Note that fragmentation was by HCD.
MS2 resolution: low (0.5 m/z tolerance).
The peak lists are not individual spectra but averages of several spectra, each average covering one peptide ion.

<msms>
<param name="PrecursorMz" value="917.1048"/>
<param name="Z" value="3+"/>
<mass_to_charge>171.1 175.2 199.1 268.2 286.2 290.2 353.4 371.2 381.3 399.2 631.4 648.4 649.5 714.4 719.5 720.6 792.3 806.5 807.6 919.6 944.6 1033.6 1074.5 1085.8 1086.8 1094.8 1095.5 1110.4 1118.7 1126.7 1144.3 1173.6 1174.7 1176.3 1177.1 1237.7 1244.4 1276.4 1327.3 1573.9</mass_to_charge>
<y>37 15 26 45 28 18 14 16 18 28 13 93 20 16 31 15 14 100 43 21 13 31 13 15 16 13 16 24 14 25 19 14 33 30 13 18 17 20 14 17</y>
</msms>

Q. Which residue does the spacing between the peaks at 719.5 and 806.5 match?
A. The gap comes to 87.0. The residue that fits is serine (S), residue mass 87.0.

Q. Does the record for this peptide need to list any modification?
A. Yes. On the peptide: oxidation on M16.

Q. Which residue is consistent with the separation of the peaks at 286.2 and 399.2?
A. The gap is 113.0, which matches leucine or isoleucine (L/I), residue mass 113.1.

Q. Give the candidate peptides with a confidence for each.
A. PTSIVSYNHLGNNDGM(+15.99)NLSAPQTFR
Confidence: 99%
Lower-ranked matches: none found

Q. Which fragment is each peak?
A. a2 = 171.1; y1 = 175.2; b2 = 199.1; b3-H2O = 268.2; b3 = 286.2; a4 = 371.2; b4-H2O = 381.3; b4 = 399.2; y5-NH3 = 631.4; y5 = 648.4; y5 isotope = 649.5; y6 = 719.5; y6 isotope = 720.6; y7 = 806.5; y7 isotope = 807.6; y8 = 919.6; y17²⁺ = 944.6; y9 = 1033.6; b10-NH3 = 1095.5; y20²⁺ = 1126.7; y21²⁺ = 1176.3; y11 = 1237.7; y23²⁺ = 1276.4

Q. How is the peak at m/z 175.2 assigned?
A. m/z 175.2 = y1; the last residue (R), charge 1+.

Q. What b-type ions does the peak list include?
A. b2, b3 and b4.

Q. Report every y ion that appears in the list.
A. y1, y5, y6, y7, y8, y9, y11, y17, y20, y21 and y23.

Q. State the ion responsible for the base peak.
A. For m/z 806.5, the assignment is y7: the last 7 residues (SAPQTFR), charge 1+.